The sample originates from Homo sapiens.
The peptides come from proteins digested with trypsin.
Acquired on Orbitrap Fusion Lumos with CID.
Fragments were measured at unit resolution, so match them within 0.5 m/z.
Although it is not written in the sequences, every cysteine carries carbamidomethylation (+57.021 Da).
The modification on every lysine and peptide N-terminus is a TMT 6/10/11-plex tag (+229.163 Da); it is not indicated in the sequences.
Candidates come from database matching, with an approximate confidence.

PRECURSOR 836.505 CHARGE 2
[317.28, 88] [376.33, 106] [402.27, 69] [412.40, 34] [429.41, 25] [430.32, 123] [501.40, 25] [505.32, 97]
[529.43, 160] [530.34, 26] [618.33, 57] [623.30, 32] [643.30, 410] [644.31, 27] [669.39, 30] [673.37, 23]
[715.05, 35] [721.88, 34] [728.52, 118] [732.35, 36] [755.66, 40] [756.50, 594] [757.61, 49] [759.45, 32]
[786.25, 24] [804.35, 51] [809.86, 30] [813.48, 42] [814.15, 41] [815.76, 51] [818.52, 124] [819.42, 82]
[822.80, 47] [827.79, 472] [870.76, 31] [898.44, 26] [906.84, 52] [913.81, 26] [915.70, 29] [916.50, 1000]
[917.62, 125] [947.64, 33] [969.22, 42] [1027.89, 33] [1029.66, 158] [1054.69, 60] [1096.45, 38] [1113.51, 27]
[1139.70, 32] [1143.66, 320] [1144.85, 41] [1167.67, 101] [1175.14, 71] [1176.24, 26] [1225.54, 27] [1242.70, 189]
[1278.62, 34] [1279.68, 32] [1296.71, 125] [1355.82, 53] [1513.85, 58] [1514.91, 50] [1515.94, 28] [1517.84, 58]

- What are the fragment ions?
  317.28 [b1]; 376.33 [y1]; 402.27 [a2]; 412.40 [b2-H2O]; 430.32 [b2]; 501.40 [a3]; 505.32 [y2]; 529.43 [b3]; 530.34 [b3 13C]; 618.33 [y3]; 643.30 [b4]; 644.31 [b4 13C]; 728.52 [a5]; 732.35 [y4]; 756.50 [b5]; 757.61 [b5 13C]; 827.79 [parent-H2O^2+]; 898.44 [y6-H2O]; 916.50 [y6]; 917.62 [y6 13C]; 1029.66 [y7]; 1054.69 [b8]; 1139.70 [a9]; 1143.66 [y8]; 1144.85 [y8 13C]; 1167.67 [b9]; 1242.70 [y9]; 1296.71 [b10]; 1355.82 [y10]

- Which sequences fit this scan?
  SIVNLPSNLEK
Probability: 99%